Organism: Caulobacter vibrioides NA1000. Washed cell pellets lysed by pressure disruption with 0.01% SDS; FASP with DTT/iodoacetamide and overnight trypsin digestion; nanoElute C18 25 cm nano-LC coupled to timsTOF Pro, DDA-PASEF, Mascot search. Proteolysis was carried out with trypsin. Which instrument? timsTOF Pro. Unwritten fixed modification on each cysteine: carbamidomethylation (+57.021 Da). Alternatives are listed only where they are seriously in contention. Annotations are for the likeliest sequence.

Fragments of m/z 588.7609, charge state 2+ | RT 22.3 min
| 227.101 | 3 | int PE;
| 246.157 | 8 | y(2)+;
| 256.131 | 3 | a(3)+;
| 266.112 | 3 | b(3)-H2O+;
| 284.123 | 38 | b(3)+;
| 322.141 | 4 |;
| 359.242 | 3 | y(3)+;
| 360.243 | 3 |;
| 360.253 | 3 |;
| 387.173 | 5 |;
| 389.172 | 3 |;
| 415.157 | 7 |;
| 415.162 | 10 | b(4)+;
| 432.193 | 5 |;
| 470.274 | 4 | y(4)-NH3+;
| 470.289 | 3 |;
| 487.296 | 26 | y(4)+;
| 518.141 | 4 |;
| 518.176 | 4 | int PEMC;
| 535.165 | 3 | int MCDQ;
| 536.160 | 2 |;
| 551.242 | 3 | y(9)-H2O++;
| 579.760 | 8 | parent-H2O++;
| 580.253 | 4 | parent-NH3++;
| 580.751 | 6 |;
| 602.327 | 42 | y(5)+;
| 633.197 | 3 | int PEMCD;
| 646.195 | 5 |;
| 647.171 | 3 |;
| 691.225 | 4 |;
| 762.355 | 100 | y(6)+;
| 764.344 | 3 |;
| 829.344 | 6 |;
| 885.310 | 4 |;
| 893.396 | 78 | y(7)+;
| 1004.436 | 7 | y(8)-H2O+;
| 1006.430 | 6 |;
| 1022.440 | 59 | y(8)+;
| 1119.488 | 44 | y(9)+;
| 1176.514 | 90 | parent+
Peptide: GPEMCDQIAR
Posterior probability: 99%
Chemical formula: C46H77N15O17S2
Theoretical neutral mass: 1175.5063 Da
Precursor error: +0.8 ppm
Intensity explained: 88%
From protein: Alkaline phosphatase (CCNA_02545, A0A0H3CCE1)
Residues: 312-321
Species: Caulobacter vibrioides